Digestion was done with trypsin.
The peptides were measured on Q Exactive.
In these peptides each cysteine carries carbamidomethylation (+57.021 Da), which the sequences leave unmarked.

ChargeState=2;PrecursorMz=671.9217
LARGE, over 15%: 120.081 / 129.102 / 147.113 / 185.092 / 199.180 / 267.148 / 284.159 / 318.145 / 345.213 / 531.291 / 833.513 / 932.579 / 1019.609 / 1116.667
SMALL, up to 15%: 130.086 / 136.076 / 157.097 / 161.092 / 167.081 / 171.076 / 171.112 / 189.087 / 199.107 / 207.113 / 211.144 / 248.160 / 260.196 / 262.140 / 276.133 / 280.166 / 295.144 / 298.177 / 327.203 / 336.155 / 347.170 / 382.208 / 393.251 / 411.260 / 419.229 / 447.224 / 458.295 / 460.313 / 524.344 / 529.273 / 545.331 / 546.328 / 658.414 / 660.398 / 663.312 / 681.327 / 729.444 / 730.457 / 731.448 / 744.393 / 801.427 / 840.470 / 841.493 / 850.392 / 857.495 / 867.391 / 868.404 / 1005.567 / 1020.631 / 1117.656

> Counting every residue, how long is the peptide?
It contains 12 residues.

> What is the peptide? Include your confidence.
IIPSVYPISIIK [0.99]

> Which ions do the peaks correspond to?
129.102 y1-H2O, 130.086 y1-NH3, 136.076 Imm-Y, 147.113 y1, 199.180 a2, 260.196 y2, 280.166 int. IPS-H2O, 284.159 int. PSV, 298.177 int. IPS, 393.251 b4-H2O, 411.260 b4, 447.224 int. PSVY, 460.313 y4, 524.344 int. PISII, 833.513 y7, 932.579 y8, 1019.609 y9, 1116.667 y10
Probable second peptide in the scan: TSFFQALSIPTK, 2+, precursor 670.37. Ions: 189.087 b2, 248.160 y2, 336.155 b3, 345.213 y3, 458.295 y4, 545.331 y5, 658.414 y6